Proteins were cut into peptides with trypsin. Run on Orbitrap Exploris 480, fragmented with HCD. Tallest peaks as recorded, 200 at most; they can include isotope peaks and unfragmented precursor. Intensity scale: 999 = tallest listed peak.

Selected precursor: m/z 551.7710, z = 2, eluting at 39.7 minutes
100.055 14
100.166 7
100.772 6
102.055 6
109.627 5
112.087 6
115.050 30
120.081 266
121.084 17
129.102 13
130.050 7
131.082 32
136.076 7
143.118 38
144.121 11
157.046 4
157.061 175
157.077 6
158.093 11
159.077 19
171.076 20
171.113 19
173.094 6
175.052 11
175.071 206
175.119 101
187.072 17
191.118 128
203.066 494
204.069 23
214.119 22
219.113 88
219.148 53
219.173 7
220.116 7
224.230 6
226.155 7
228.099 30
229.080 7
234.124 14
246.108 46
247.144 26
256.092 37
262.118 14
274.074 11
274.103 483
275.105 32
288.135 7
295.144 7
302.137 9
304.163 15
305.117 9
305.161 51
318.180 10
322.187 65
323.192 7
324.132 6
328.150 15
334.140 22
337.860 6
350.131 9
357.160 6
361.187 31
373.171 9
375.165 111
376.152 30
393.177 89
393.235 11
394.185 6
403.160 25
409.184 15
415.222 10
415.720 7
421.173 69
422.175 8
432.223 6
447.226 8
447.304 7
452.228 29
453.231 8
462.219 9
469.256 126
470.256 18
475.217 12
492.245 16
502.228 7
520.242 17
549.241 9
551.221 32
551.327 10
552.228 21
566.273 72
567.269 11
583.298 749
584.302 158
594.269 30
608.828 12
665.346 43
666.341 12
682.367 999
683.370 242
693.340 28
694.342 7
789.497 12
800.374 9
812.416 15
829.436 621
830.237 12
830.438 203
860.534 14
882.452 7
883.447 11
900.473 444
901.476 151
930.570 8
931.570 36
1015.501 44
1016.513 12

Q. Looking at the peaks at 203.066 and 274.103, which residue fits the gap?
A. The interval measures 71.037 and matches alanine (A), residue mass 71.037.

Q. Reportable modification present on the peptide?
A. No, there is none to report.

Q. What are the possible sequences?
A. SDAFVNFFR (confidence 99%)

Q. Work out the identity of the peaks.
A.
112.087,immonium R-NH3
120.081,immonium F
121.084,immonium F+i
158.093,y1-NH3
159.077,DA-CO internal
175.071,a2
175.119,y1
187.072,DA internal
191.118,AF-CO internal
203.066,b2
204.069,b2+i
214.119,VN internal
219.113,AF internal
219.148,FV-CO internal
220.116,AF internal+i
234.124,NF-CO internal
246.108,a3
247.144,FV internal
256.092,b3-H2O
262.118,NF internal
274.103,b3
275.105,b3+i
295.144,FF internal
305.161,y2-NH3
318.180,AFV internal
322.187,y2
323.192,y2+i
334.140,DAF internal
361.187,FVN internal
393.177,a4
403.160,b4-H2O
415.222,y6²⁺
415.720,y6²⁺+i
421.173,b4
422.175,b4+i
432.223,AFVN internal
452.228,y3-NH3
453.231,y3-NH3+i
469.256,y3
470.256,y3+i
492.245,a5
502.228,b5-H2O
520.242,b5
566.273,y4-NH3
583.298,y4
584.302,y4+i
665.346,y5-NH3
682.367,y5
683.370,y5+i
812.416,y6-NH3
829.436,y6
830.438,y6+i
883.447,y7-NH3
900.473,y7
901.476,y7+i
1015.501,y8

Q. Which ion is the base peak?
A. The peak at m/z 682.367 is the ion y5, which here means the last 5 residues (VNFFR), charge 1+.

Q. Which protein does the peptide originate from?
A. tRNA uridine 5-carboxymethylaminomethyl modification enzyme MnmG (mnmG, F0RHB4, Cellulophaga lytica), residues 471 to 479.

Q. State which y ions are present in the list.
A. y1, y2, y3, y4, y5, y6, y7 and y8.

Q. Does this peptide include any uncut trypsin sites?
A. No missed sites.